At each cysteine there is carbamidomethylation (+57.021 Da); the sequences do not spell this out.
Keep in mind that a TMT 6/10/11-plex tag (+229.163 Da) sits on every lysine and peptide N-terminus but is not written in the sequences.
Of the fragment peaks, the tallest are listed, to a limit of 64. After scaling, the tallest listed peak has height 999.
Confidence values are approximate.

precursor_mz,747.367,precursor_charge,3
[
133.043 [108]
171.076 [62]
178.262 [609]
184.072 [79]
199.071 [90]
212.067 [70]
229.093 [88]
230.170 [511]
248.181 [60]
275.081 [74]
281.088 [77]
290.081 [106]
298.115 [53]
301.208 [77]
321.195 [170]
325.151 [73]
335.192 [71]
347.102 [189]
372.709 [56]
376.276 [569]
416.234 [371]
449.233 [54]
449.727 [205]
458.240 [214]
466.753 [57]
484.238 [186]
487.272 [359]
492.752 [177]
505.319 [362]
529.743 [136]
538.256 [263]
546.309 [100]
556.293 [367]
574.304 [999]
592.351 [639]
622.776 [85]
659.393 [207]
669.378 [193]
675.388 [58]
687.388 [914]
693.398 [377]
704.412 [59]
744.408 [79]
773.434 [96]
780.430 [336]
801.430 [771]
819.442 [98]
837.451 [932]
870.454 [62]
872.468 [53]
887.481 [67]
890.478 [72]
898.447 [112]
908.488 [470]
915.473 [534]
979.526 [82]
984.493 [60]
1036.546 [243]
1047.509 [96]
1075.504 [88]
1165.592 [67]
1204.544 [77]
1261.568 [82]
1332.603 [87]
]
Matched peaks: {"376.276": "y1+", "505.319": "y2+", "592.351": "y3+", "693.398": "y4+", "780.430": "y5+", "837.451": "y6+", "908.488": "y7+", "979.526": "y8+", "1036.546": "y9+", "1165.592": "y10+", "301.208": "b1+", "416.234": "b2+", "487.272": "b3+", "574.304": "b4+", "687.388": "b5+", "801.430": "b6+", "915.473": "b7+", "1075.504": "b8+", "1204.544": "b9+", "1261.568": "b10+", "1332.603": "b11+", "675.388": "y4-H2O+", "819.442": "y6-H2O+", "890.478": "y7-H2O+", "556.293": "b4-H2O+", "669.378": "b5-H2O+", "898.447": "b7-NH3+", "546.309": "a4+", "659.393": "a5+", "773.434": "a6+", "887.481": "a7+", "1047.509": "a8+", "229.093": "internal-NN", "275.081": "internal-NC", "290.081": "internal-CE", "347.102": "internal-CEG", "133.043": "C(cam) immonium", "230.170": "tag ion"}
Likeliest peptide: ADASLNNCEGAAGSTSEK
Confidence in the match: confident, 99%
Runners-up: none
Elemental formula: C84[13C]8H152N24[15N]2O36S | Cleavages seen: 17 of 17 | From protein: AN1-type zinc finger protein 5 (Zfand5, G3IGW8) | Residues: 69-86 | Organism: Cricetulus griseus | Neutral mass: 2239.079 Da | Order taken from the database: none

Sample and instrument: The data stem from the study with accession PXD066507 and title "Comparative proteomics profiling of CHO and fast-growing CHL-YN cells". Material from Cricetulus griseus was analysed. Conditions of this sample: tmt channels: CHO-K1-IgG cells, CHL-YN-IgG cells, lung tissue (triplicates); fraction: 23. Digestion protease: trypsin. Acquisition: HCD on Orbitrap Fusion Lumos.